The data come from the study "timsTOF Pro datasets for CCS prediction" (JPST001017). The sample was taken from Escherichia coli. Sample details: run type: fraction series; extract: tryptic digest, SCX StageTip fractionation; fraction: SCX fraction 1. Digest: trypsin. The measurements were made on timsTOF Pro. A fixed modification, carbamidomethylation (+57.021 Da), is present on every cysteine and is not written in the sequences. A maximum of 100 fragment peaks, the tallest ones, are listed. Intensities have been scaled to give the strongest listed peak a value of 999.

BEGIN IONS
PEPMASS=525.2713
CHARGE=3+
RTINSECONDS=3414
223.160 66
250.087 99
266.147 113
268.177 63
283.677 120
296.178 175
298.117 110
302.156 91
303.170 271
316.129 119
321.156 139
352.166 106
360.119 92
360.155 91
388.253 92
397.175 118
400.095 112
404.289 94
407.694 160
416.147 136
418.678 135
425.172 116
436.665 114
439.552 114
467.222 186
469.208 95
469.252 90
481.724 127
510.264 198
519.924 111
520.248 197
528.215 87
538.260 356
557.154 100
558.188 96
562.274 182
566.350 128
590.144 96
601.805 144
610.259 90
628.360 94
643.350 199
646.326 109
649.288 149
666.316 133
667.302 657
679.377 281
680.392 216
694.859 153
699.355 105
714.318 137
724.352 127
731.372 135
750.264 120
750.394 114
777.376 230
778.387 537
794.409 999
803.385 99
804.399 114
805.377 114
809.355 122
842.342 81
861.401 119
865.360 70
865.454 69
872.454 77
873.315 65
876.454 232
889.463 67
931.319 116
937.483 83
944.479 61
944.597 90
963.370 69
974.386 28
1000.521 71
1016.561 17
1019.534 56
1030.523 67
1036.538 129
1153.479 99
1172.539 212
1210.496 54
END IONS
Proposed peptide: HLSEAEIDNYVRK 0.99
Mods: none
Formula: C68H108N20O23
Monoisotopic mass: 1572.7896 Da
Share of listed intensity explained: 28%
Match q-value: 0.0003
Protein's organism: Escherichia coli
Observed mass: 1572.792 Da
Order not shown by the fragments: H1-E4, N9-K13
Assignments: b4 467.222, y8-NH3++ 510.264, b5-H2O 520.248, b5 538.260, b6-H2O 649.288, b6 667.302, y5 679.377, y6-NH3 777.376, y6 794.409, y8 1036.538